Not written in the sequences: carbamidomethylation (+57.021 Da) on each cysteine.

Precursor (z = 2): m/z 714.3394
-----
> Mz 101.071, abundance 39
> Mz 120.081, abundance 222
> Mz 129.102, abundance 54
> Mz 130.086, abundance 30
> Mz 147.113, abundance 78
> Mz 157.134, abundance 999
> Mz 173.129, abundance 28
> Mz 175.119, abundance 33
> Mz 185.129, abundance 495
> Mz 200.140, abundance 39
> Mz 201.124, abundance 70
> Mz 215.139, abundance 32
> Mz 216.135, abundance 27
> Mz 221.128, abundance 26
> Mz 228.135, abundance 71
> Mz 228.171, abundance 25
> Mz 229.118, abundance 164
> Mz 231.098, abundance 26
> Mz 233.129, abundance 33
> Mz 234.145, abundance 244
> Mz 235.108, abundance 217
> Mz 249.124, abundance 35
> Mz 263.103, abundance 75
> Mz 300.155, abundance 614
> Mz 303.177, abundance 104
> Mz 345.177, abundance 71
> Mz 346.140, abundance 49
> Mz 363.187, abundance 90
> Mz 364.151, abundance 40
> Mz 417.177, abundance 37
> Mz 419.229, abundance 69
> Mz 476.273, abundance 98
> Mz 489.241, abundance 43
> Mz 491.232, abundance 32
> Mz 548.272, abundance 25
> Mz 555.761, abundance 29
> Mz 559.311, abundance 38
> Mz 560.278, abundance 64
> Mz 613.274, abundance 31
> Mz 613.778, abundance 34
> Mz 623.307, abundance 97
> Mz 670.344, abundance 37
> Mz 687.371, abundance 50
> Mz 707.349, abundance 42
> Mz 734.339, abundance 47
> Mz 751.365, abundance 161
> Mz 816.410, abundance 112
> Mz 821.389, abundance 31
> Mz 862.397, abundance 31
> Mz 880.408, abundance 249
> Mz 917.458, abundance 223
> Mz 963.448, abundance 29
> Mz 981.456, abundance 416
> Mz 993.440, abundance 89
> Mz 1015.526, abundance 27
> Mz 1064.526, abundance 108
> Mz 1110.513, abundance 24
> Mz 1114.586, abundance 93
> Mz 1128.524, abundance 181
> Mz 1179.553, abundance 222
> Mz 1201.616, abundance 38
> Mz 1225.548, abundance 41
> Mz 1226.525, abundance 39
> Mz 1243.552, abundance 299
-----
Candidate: ALDFTEQM[+15.9949]LESK (almost certain)
Elemental formula: C61H98N14O23S
Calculated monoisotopic mass: 1426.6650 Da
Mass error: -0.5 ppm
Share of listed intensity explained: 87%
Bonds covered: 10 of 11
Protein: Uncharacterized protein sll1526 (sll1526, P74360)
Protein positions: 184-195
Order not fixed by the main ion series: A1-L2
Ions assigned:
  101.071 Q immonium
  120.081 F immonium
  129.102 y1-H2O
  130.086 y1-NH3
  147.113 y1
  157.134 a2
  185.129 b2
  201.124 int(LD-CO)
  216.135 y2-H2O
  221.128 int(FT-CO)
  229.118 int(LD)
  231.098 int(TE)
  234.145 y2
  235.108 int(DF-CO)
  249.124 int(FT)
  263.103 int(DF)
  300.155 b3
  345.177 y3-H2O
  346.140 int(DFT-H2O)
  363.187 y3
  364.151 int(DFT)
  476.273 y4
  491.232 y8 2+
  548.272 b5
  555.761 y9-H2O 2+
  559.311 y5-CH4SO
  613.274 y10-H2O 2+
  613.778 y10-H2O 2+ M+1
  623.307 y5
  687.371 y6-CH4SO
  734.339 y6-NH3
  751.365 y6
  816.410 y7-CH4SO
  862.397 y7-H2O
  880.408 y7
  917.458 y8-CH4SO
  963.448 y8-H2O
  981.456 y8
  1064.526 y9-CH4SO
  1110.513 y9-H2O
  1128.524 y9
  1179.553 y10-CH4SO
  1225.548 y10-H2O
  1226.525 y10-NH3
  1243.552 y10

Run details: Organism: Synechocystis sp. PCC 6803 substr. GT-I. Bead-beating lysis in 8 M urea/TEAB, DTT/CAA reduction-alkylation, Lys-C then trypsin digestion, C18 Sep-Pak cleanup; nanoLC on 50 cm C18 column, 90 min gradient, Q Exactive HF data-dependent Top 8 acquisition. The sample: strain: PCC 6803 substrain GT-I; material: cells; medium: BG-11; setting: turbidostat photobioreactor, artificial day-night light regime, 7% CO2. Proteolysis was carried out with trypsin. Fragmentation was carried out by HCD, with Q Exactive HF as the instrument.